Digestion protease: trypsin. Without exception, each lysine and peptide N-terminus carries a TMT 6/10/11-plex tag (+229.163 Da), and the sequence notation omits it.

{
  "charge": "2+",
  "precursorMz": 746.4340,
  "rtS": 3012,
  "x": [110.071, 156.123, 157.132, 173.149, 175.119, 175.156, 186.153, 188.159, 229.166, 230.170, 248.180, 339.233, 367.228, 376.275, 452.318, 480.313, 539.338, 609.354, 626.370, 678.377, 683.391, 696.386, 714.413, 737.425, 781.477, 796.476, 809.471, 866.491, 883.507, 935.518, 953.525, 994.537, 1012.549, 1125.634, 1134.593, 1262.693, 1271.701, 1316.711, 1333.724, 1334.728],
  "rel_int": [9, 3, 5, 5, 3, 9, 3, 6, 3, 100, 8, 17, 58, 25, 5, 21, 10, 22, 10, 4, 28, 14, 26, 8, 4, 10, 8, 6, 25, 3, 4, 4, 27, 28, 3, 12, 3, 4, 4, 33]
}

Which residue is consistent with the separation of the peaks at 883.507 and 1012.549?
The interval measures 129.042 and matches glutamate (E), residue mass 129.043.

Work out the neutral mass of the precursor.
Applying (m/z − 1.00728) × 2 yields 1490.853 Da.

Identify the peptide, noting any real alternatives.
HIESLGSYK
Estimated confidence: 99%

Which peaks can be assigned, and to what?
110.071: Imm-H, 230.170: tag ion, 339.233: a1, 367.228: b1, 376.275: y1, 452.318: a2, 480.313: b2, 539.338: y2, 609.354: b3, 626.370: y3, 678.377: b4-H2O, 683.391: y4, 696.386: b4, 737.425: parent-H2O++, 781.477: a5, 796.476: y5, 809.471: b5, 866.491: b6, 883.507: y6, 935.518: b7-H2O, 953.525: b7, 994.537: y7-H2O, 1012.549: y7, 1125.634: y8

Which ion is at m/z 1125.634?
Ion: y8. m/z: 1125.634. Corresponds to the last 8 residues (IESLGSYK), charge 1+.

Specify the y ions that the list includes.
y1, y2, y3, y4, y5, y6, y7 and y8.

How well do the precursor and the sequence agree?
The computed m/z is 746.4322; the error is therefore +2.4 ppm.